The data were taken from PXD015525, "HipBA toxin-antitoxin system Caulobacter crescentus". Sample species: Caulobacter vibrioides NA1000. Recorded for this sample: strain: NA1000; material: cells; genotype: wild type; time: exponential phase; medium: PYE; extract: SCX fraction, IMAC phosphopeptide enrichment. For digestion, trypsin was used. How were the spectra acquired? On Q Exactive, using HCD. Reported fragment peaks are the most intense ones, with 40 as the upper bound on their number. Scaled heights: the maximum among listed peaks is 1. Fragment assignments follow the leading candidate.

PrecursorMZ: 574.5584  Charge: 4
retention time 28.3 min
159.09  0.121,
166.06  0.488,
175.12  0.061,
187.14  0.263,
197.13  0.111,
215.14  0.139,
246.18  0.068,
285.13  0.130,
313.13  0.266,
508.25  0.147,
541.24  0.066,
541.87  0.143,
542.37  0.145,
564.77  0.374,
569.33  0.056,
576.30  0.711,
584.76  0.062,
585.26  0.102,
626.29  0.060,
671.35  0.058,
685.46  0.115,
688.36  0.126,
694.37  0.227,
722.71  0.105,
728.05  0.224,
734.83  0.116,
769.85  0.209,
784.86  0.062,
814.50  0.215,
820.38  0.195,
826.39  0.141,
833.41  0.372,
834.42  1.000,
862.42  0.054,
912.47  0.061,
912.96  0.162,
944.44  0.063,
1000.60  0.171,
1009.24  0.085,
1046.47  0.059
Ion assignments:
159.09 → imm. W
187.14 → a2
197.13 → b2-H2O
215.14 → b2
246.18 → y2
569.33 → y11++
685.46 → y7
694.37 → y20+++
728.05 → y21+++
814.50 → y8
1000.60 → y10
Leading candidate: ITAWTGDRDAAHSVEAAIALVK - 0.90
Molecular formula: C101H163N29O32; Calculated mass: 2294.2019 Da; Matched intensity: 23%; Cleavages seen: 7 of 21; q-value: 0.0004; Source protein: Large ribosomal subunit protein uL1 (rplA, B8H0P3); Measured neutral mass: 2294.204 Da; Residues whose order the peaks leave open: A3-A11, S13-V14, A16-L20, V21-K22